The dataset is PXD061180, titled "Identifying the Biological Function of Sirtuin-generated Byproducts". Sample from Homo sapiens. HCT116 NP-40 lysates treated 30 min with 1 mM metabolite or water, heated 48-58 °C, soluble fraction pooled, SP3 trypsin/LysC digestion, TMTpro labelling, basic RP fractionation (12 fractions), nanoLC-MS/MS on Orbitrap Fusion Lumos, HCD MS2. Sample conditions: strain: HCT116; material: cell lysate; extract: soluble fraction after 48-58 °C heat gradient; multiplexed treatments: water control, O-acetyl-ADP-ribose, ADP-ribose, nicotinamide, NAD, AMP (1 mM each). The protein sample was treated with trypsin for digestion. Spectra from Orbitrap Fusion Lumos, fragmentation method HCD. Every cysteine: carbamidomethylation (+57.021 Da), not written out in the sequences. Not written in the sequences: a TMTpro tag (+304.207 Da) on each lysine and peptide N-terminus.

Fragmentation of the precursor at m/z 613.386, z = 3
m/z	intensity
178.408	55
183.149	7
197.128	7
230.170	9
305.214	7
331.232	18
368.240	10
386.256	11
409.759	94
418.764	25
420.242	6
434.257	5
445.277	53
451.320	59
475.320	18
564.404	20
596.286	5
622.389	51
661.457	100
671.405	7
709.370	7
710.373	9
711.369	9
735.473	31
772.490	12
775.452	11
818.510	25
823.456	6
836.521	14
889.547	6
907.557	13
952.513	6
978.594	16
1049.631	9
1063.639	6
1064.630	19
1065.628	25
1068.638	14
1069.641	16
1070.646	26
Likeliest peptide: GLFLTAAAQPLK
Confidence: firm, 99%
Mods: only the fixed ones; Chemical formula: C74[13C]14H146N16[15N]4O21; Calculated monoisotopic mass: 1837.1323 Da; Bonds covered: 10 of 11; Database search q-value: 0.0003; Peptide ends: one end was not made by the enzyme; Order taken from the database: G1-L2
Identified fragments:
451.320 y1
564.404 y2
661.457 y3
331.232 y3++
475.320 b2
622.389 b3
735.473 b4
836.521 b5
907.557 b6
978.594 b7
1049.631 b8
772.490 y4-NH3
818.510 b5-H2O
889.547 b6-H2O
305.214 intact tag